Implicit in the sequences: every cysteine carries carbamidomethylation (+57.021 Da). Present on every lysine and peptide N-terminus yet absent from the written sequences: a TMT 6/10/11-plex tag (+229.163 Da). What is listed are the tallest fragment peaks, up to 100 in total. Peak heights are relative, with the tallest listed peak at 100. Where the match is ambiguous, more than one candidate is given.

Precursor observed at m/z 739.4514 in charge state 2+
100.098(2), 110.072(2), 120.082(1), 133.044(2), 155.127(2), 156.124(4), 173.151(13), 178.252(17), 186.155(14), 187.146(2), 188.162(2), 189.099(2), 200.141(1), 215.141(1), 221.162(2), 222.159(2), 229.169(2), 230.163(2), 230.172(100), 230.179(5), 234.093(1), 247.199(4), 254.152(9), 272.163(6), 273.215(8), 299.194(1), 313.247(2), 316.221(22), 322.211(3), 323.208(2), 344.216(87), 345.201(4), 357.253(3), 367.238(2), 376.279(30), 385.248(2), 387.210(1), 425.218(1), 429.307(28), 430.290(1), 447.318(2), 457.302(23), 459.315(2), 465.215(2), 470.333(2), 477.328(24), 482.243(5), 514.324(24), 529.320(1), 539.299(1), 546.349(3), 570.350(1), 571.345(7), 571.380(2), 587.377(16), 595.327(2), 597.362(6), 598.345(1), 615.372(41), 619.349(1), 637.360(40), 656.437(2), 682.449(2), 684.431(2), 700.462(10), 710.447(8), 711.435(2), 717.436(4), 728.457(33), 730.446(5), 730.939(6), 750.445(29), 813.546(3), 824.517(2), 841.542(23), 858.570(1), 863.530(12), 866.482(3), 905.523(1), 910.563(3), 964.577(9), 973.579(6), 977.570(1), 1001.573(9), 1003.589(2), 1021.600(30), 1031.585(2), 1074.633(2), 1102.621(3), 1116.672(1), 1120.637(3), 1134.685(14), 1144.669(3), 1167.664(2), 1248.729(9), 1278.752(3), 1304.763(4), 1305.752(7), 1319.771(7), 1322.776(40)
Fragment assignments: 133.044 -> imm C(cam) | 187.146 -> internal TL-CO | 215.141 -> internal TL | 230.172 -> cleaved tag | 254.152 -> internal IGT-H2O | 272.163 -> internal IGT | 316.221 -> a1 | 344.216 -> b1 | 376.279 -> y1 | 385.248 -> internal IGTL | 387.210 -> internal LLC | 429.307 -> a2 | 457.302 -> b2 | 459.315 -> y2-H2O | 477.328 -> y2 | 514.324 -> b3 | 587.377 -> a4 | 597.362 -> b4-H2O | 598.345 -> b4-NH3 | 615.372 -> b4 | 619.349 -> y3-H2O | 637.360 -> y3 | 700.462 -> a5 | 710.447 -> b5-H2O | 711.435 -> b5-NH3 | 728.457 -> b5 | 730.446 -> parent-H2O²⁺ | 730.939 -> parent-NH3²⁺ | 750.445 -> y4 | 813.546 -> a6 | 824.517 -> b6-NH3 | 841.542 -> b6 | 863.530 -> y5 | 964.577 -> y6 | 973.579 -> a7 | 1001.573 -> b7 | 1003.589 -> y7-H2O | 1021.600 -> y7 | 1074.633 -> a8 | 1102.621 -> b8 | 1116.672 -> y8-H2O | 1134.685 -> y8
Best match: NIGTLLCTK
How sure: very strong
Chemical formula: C59[13C]8H118N14[15N]2O18S
Calculated monoisotopic mass: 1476.8740 Da
Precursor error: +9.6 ppm
Share of listed intensity explained: 75%
Cleavages seen: 8 of 8
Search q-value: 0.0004

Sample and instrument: Sample species: Desulfitobacterium hafniense DCB-2. Experimental condition: strain: DCB-2; material: cells; extract: OFF-Gel peptide fraction; fraction: 12. The proteins underwent trypsin digestion. The spectra come from Orbitrap Fusion Lumos, and fragmentation was by HCD.